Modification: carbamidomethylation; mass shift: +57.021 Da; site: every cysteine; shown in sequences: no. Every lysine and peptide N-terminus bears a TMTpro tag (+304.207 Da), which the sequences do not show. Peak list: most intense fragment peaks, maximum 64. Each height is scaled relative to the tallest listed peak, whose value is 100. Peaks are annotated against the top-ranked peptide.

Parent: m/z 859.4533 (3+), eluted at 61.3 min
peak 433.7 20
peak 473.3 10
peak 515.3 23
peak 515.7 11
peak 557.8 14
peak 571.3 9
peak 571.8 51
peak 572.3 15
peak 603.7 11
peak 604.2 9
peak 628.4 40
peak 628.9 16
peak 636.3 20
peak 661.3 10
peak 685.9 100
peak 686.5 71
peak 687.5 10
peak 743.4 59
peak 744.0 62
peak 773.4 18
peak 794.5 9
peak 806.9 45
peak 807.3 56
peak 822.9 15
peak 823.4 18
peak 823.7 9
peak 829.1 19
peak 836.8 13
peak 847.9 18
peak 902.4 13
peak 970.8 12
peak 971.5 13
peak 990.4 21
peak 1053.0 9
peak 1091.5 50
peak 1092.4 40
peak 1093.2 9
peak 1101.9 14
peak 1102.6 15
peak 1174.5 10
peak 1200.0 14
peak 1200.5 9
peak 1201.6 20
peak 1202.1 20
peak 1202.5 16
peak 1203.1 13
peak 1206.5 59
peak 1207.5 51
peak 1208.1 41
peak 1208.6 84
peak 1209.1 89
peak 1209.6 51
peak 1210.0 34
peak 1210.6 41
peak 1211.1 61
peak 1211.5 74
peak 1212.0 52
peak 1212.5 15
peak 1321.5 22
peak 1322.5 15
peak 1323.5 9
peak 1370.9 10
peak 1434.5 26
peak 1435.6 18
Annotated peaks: 433.7 -> b2^2, 473.3 -> y5, 515.3 -> b3^2, 571.8 -> b4^2, 603.7 -> y11^2, 628.4 -> b5^2, 636.3 -> y6, 661.3 -> y12^2, 685.9 -> b6^2, 743.4 -> b7^2, 773.4 -> y7, 822.9 -> b9^2, 902.4 -> b10^2, 971.5 -> b11^2, 990.4 -> y9, 1053.0 -> b12^2, 1091.5 -> y10, 1092.4 -> y10 13C, 1102.6 -> b13^2, 1202.1 -> b16^2, 1206.5 -> y11, 1207.5 -> y11 13C, 1321.5 -> y12, 1322.5 -> y12 13C, 1370.9 -> b6, 1434.5 -> y13, 1435.6 -> y13 13C
Likeliest peptide: KEYILN(deam)DTGCHYVGAAR
Match probability: 0.99
Modified residues: deamidation on N6
Chemical formula: C101[13C]14H180N26[15N]4O34S
Theoretical neutral mass: 2575.3350 Da
Bond coverage: 13 of 16
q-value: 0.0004
Neutral mass: 2575.338 Da
Order not shown by the fragments: K1-E2, G14-A16

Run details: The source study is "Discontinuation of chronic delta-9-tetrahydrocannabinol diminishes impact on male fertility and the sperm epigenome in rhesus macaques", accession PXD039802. Sample origin: Macaca mulatta. Experimental condition: run type: fraction series; material: seminal fluid; mixed conditions: pre-THC, moderate THC, heavy THC and post-discontinuation samples plus pooled reference. The digestion used trypsin. Spectra from Orbitrap Fusion. Expect fragment mass errors of up to 0.5 m/z.